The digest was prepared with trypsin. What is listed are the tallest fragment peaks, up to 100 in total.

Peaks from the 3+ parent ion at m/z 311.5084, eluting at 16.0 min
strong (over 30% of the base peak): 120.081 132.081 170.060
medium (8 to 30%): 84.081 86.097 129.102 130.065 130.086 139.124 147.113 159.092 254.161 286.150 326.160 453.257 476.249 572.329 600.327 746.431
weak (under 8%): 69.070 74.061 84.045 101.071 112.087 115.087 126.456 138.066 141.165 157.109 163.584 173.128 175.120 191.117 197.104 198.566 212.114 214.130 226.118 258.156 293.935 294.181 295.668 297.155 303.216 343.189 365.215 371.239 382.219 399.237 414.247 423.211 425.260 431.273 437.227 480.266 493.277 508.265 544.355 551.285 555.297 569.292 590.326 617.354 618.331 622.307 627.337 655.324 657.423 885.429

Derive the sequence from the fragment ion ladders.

The precursor's neutral mass is 931.503 Da, given m/z 311.5084 and charge 3+.

Take water plus a proton (19.018) as the start and read the y series from the C-terminus:
y1 147.113: +128.095 = K
y2 294.181: +147.068 = F
y3 365.215: +71.034 = A
y4 493.277: +128.062 = Q
y5 590.326: +97.049 = P
y6 746.431: +156.105 = R
From the last y ion to the intact peptide (MH+): 186.08 = W

The peptide that matches is WRPQAFK, with a calculated mass of 931.503 Da.

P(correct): 0.99
Peak annotations: y1 +K = 147.113, y1^2 = 74.061, y2 +F = 294.181, y3 +A = 365.215, y4 +Q = 493.277, y5 +P = 590.326, y5^2 = 295.668, y6 +R = 746.431, b2 +WR = 343.189, y1-H2O = 129.102, y1-NH3 = 130.086, y4-NH3 = 476.249, b2-NH3 = 326.160, b2-NH3^2 = 163.584, b3-NH3 = 423.211, b3-NH3^2 = 212.114, b5-NH3 = 622.307, int PQA = 297.155, int RPQ = 382.219, int RPQA = 453.257, imm Q-NH3 = 84.045, imm K-NH3 = 84.081, imm Q = 101.071, imm R-NH3 = 112.087, imm F = 120.081, imm W = 159.092